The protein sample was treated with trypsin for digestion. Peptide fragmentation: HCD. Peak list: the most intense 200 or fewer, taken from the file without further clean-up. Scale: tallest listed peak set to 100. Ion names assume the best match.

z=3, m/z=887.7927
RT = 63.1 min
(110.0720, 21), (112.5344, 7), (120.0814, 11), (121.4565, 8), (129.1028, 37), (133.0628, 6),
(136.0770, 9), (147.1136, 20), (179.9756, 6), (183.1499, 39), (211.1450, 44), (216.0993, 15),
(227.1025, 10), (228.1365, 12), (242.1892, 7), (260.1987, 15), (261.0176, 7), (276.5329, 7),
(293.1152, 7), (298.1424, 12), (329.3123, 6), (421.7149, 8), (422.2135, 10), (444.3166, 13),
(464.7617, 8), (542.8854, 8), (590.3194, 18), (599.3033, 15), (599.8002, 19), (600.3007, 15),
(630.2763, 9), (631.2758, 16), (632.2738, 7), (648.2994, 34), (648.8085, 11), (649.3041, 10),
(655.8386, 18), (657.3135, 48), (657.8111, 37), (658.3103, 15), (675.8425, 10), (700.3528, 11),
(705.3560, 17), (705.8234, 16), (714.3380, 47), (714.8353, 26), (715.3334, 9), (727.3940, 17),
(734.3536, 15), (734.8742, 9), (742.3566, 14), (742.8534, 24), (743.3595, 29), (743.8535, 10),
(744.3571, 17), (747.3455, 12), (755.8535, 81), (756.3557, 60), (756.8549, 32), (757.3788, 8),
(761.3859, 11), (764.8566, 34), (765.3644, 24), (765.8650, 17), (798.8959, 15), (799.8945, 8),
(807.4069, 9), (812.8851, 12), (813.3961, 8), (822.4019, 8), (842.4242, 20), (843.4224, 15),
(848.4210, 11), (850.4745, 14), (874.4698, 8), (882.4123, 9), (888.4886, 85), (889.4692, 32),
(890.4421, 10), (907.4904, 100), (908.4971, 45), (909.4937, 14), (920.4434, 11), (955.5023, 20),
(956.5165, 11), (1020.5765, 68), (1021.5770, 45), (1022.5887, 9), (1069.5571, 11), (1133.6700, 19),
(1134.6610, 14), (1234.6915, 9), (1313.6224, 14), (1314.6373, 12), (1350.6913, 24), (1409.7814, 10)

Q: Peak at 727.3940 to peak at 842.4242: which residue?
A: Between the peaks lies a gap of 115.0302, matching aspartate (D), for which the residue mass is 115.0269.

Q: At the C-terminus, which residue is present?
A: K = lysine.

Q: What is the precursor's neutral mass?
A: From (m/z − 1.00728) × 3 we get 2660.356 Da.

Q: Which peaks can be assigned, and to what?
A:
- 147.11: y1
- 260.20: y2
- 444.32: y4
- 850.47: y7
- 907.49: y8
- 1020.58: y9
- 1133.67: y10
- 1234.69: y11
- 211.15: b2
- 727.39: b6
- 842.42: b7
- 421.71: b7++
- 955.50: b8
- 1069.56: b9
- 599.80: b10++
- 1313.62: b11
- 657.31: b11++
- 714.34: b12++
- 764.86: b13++
- 129.10: y1-H2O
- 242.19: y2-H2O
- 889.47: y8-H2O
- 648.30: b11-H2O++
- 705.82: b12-NH3++
- 755.85: b13-H2O++
- 812.89: b14-NH3++
- 183.15: a2
- 216.10: internal NT
- 228.14: internal IN
- 293.12: internal YE
- 110.07: imm(H)
- 136.08: imm(Y)
- 600.30: b10++ isotope
- 657.81: b11++ isotope
- 658.31: b11++ 2nd isotope
- 714.84: b12++ isotope
- 715.33: b12++ 2nd isotope
- 756.36: b13-H2O++ isotope
- 756.85: b13-H2O++ 2nd isotope
- 765.36: b13++ isotope
- 765.87: b13++ 2nd isotope
- 843.42: b7 isotope
- 908.50: y8 isotope
- 909.49: y8 2nd isotope
- 1021.58: y9 isotope
- 1022.59: y9 2nd isotope

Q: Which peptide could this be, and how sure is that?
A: PLIEHHDINEDNTLLGNYEALIK
Match probability: 99%

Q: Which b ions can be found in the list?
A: b2, b6, b7, b8, b9, b10, b11, b12 and b13.

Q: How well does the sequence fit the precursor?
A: Expected m/z 887.7888; deviation +4.4 ppm.